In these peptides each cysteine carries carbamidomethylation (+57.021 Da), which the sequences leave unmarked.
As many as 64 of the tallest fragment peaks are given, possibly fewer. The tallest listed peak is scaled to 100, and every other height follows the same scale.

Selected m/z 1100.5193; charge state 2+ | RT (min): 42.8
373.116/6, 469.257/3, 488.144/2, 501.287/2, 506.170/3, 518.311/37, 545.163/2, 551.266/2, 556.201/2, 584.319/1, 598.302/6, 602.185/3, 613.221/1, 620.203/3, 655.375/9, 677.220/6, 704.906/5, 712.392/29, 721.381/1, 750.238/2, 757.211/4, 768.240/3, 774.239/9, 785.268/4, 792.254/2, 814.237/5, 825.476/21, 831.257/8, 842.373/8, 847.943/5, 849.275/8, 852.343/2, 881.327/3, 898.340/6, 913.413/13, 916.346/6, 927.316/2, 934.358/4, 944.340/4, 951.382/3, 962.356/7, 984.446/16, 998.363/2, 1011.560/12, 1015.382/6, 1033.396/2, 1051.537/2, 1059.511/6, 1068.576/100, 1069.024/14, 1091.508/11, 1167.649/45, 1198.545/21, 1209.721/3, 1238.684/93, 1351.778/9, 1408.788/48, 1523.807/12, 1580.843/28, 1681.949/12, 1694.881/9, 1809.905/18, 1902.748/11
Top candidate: AGS[+27.9949]M[+15.9949]DNGDGIAVGWLGHPVFR (medium); or [+27.9949]-AGSM[+15.9949]DNGDGIAVGWLGHPVFR (very low)
These differ only in where the modification sits.
Organism: Arabidopsis thaliana
Fragment ions for the leading candidate:
b4-18: 373.12
b5-18: 488.14
y4-17: 501.29
y4: 518.31
b6-64: 556.20
y10^2: 584.32
b6-18: 602.19
b7-64: 613.22
b6: 620.20
y5: 655.38
b7: 677.22
y13^2: 704.91
y6: 712.39
b8-18: 774.24
b9-64: 785.27
b8: 792.25
y7: 825.48
b9-18: 831.26
y16^2: 847.94
b9: 849.28
a10: 934.36
b10-18: 944.34
b10: 962.36
y8: 1011.56
b11-18: 1015.38
b11: 1033.40
y9-17: 1051.54
y9: 1068.58
p-18^2: 1091.51
y10: 1167.65
y11: 1238.68
y12: 1351.78
y13: 1408.79
y14: 1523.81
y15: 1580.84
y16: 1694.88
y17: 1809.91

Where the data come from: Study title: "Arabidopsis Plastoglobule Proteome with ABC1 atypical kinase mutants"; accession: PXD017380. Organism(s): Arabidopsis thaliana. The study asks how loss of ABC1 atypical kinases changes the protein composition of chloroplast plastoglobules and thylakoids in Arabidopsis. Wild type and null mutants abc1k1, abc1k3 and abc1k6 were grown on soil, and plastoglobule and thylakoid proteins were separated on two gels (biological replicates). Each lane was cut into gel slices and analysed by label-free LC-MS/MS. The proteins were cleaved with trypsin. These spectra were measured on Q Exactive.